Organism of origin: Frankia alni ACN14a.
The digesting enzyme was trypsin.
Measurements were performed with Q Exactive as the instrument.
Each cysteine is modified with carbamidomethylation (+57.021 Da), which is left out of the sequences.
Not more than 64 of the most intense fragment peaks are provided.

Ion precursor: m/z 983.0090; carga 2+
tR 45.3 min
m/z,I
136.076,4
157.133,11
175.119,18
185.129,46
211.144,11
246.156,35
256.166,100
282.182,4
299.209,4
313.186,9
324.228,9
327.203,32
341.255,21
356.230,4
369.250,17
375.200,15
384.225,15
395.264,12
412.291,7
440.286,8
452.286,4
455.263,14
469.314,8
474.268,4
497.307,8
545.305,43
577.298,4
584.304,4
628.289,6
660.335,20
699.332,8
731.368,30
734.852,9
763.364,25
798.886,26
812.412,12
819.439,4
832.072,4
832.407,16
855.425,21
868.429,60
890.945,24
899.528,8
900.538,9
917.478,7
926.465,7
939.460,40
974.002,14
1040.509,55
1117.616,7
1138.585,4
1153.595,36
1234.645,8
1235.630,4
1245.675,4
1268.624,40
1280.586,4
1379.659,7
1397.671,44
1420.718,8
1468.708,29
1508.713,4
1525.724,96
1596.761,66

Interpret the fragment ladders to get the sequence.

The neutral mass calculated from the precursor m/z 983.0090 and charge 2+ is 1964.003 Da.

y ladder as read from the C-terminus, with water plus a proton (19.018) as the base:
y1 175.119: +156.101 = R
y2 246.156: +71.037 = A
y3 375.200: +129.044 = E
y4 474.268: +99.068 = V
y5 545.305: +71.037 = A
y6 660.335: +115.030 = D
y7 731.368: +71.033 = A
y8 868.429: +137.061 = H
y9 939.460: +71.031 = A
y10 1040.509: +101.049 = T
y11 1153.595: +113.086 = L/I
y12 1268.624: +115.029 = D
y13 1397.671: +129.047 = E
y14 1468.708: +71.037 = A
y15 1525.724: +57.016 = G
y16 1596.761: +71.037 = A
What is left from the last y ion to MH+: 368.25 = a gap, not read here

b ions: N-terminus first, starting mass one proton (1.007):
b2 185.129: +184.122 = tentatively A + L/I, order unknown
b3 256.166: +71.037 = A
b4 369.250: +113.084 = L/I
b5 440.286: +71.036 = A
b6 497.307: +57.021 = G
b ion 812.412: +315.105 = tentatively E + W, order unknown
b ion 1234.645: +422.233 = a gap, not read here
b ion 1420.718: +186.073 = tentatively W, or A + D, or E + G, order unknown

Reading, N- to C-terminus: {184.122}ALAGAEDLTAHADAVEAR (unresolved stretches are given as masses). I and L are not distinguished.

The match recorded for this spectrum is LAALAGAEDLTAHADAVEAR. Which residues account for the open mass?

184.122 = LA (calculated 184.121)
The peptide's calculated mass is 1963.996 Da.

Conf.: secure, 99%
Fragment ions:
256.166  b3+
1525.724  y15+
1596.761  y16+
868.429  y8+
1040.509  y10+
185.129  b2+
1397.671  y13+
545.305  y5+
1268.624  y12+
939.460  y9+
1153.595  y11+
246.156  y2+
327.203  int(AALA)
731.368  y7+
1468.708  y14+
798.886  y16++
763.364  y15++
890.945  y18++
855.425  y17++
341.255  a4+
660.335  y6+
175.119  y1+
369.250  b4+
375.200  y3+
974.002  p-H2O++
812.412  b9+
157.133  a2+
734.852  y14++
313.186  int(ALAG)
699.332  y13++
497.307  b6+
440.286  b5+
1234.645  b13+
469.314  a6+
1420.718  b15+
926.465  y19++
1379.659  y13-H2O+
412.291  a5+
1508.713  y15-NH3+
474.268  y4+
577.298  y11++